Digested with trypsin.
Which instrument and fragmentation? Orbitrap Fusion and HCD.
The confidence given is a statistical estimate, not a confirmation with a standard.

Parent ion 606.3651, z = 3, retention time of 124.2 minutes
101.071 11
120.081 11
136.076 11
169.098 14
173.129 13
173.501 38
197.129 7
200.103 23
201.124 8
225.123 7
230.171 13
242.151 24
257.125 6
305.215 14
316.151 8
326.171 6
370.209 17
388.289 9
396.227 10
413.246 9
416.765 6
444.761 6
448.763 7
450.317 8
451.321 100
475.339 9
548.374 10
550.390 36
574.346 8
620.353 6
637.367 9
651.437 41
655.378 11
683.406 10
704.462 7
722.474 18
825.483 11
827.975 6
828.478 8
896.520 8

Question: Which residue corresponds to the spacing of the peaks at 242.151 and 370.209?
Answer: Peak-to-peak difference 128.058; matches glutamine (Q), residue mass 128.059.

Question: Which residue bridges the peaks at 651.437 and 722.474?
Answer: The spacing of 71.037 matches alanine (A), whose residue mass is 71.037.

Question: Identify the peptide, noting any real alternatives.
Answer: IQQLTALGAAQATVK(+304.21)
How sure: 99%

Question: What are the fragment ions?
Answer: 101.071 [immonium Q]; 173.129 [int TV-CO]; 200.103 [int AQ]; 201.124 [int TV]; 225.123 [b2-NH3]; 242.151 [b2]; 257.125 [int QQ]; 305.215 [tag ion]; 370.209 [b3]; 416.765 [y5-H2O^2]; 451.321 [y1]; 550.390 [y2]; 637.367 [b6-H2O]; 651.437 [y3]; 655.378 [b6]; 704.462 [y4-H2O]; 722.474 [y4]; 825.483 [b8]; 896.520 [b9]

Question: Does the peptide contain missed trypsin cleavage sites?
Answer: Missed cleavages: none.

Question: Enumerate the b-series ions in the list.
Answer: b2, b3, b6, b8 and b9.

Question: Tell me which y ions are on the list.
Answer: y1, y2, y3 and y4.

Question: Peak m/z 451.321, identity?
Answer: At m/z 451.321: y1, corresponding to the last residue (K), charge 1+.